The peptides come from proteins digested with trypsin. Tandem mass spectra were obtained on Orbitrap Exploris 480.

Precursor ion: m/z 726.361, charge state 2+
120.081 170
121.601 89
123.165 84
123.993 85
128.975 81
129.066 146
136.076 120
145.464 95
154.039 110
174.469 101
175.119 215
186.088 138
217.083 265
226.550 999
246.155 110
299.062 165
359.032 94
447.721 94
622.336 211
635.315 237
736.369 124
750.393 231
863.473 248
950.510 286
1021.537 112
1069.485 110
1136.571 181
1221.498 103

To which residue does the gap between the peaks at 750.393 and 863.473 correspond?
It works out to 113.080, which fits leucine or isoleucine (L/I) (residue mass 113.084).

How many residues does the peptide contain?
The peptide has 14 residues.

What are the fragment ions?
950.51 = y9, 217.08 = b2, 863.47 = y8, 750.39 = y7, 175.12 = y1, 622.34 = y6, 1136.57 = y11, 136.08 = imm Y, 1021.54 = y10, 246.16 = y2

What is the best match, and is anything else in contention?
1) TDVDASLQGGVYAR, 0.99

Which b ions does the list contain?
b2.

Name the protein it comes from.
Survival protein SurE-like phosphatase/nucleotidase domain-containing protein (FOMPIDRAFT_1016764, S8FP20, Fomitopsis schrenkii), residues 282 to 295.